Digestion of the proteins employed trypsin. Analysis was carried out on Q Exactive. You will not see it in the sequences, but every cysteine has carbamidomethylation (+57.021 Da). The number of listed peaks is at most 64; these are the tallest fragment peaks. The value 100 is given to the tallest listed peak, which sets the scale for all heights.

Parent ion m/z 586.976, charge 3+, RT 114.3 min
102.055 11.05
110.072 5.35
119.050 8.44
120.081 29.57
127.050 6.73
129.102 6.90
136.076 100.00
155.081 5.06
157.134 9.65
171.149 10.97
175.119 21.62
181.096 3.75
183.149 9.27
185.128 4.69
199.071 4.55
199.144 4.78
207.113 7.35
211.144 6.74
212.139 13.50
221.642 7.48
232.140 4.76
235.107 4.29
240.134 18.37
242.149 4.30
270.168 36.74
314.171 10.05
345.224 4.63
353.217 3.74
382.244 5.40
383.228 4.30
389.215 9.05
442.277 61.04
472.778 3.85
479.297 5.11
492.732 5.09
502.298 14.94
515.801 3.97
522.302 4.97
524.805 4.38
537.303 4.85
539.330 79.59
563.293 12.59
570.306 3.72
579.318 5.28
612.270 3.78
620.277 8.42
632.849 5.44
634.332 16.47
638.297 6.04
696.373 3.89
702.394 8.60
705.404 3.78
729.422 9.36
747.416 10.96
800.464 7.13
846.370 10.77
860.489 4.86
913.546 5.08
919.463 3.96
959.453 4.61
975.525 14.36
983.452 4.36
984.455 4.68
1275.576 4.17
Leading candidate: AYDRNPELANLIVDR [confident, 99%]
Mods: none
Molecular formula: C76H123N23O25
Calculated monoisotopic mass: 1757.9060 Da
Share of listed intensity explained: 30%
Bonds covered: 9 of 14
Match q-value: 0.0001
Measured neutral mass: 1757.906 Da
Stretches of unproven order: A1-Y2, R4-N5, P6-E7, N10-L11, V13-D14
Assignments:
102.055 11.05 E immonium
110.072 5.35 ?
119.050 8.44 ?
120.081 29.57 ?
127.050 6.73 ?
129.102 6.90 ?
136.076 100.00 Y immonium
155.081 5.06 ?
157.134 9.65 ?
171.149 10.97 ?
175.119 21.62 y1
181.096 3.75 ?
183.149 9.27 ?
185.128 4.69 ?
199.071 4.55 ?
199.144 4.78 ?
207.113 7.35 a2
211.144 6.74 ?
212.139 13.50 ?
221.642 7.48 ?
232.140 4.76 ?
235.107 4.29 b2
240.134 18.37 ?
242.149 4.30 ?
270.168 36.74 ?
314.171 10.05 ?
345.224 4.63 ?
353.217 3.74 ?
382.244 5.40 ?
383.228 4.30 ?
389.215 9.05 y3
442.277 61.04 ?
472.778 3.85 ?
479.297 5.11 ?
492.732 5.09 ?
502.298 14.94 y4
515.801 3.97 ?
522.302 4.97 ?
524.805 4.38 ?
537.303 4.85 ?
539.330 79.59 ?
563.293 12.59 ?
570.306 3.72 ?
579.318 5.28 ?
612.270 3.78 ?
620.277 8.42 b5
632.849 5.44 ?
634.332 16.47 ?
638.297 6.04 ?
696.373 3.89 ?
702.394 8.60 ?
705.404 3.78 y12++
729.422 9.36 y6
747.416 10.96 ?
800.464 7.13 y7
846.370 10.77 b7
860.489 4.86 ?
913.546 5.08 y8
919.463 3.96 ?
959.453 4.61 b8
975.525 14.36 ?
983.452 4.36 ?
984.455 4.68 ?
1275.576 4.17 ?
Probable co-eluting peptide: VVDLLAPYQR [z=2] - 199.14 = b2, 314.17 = b3, 563.29 = y4, 634.33 = y5, 747.42 = y6, 975.53 = y8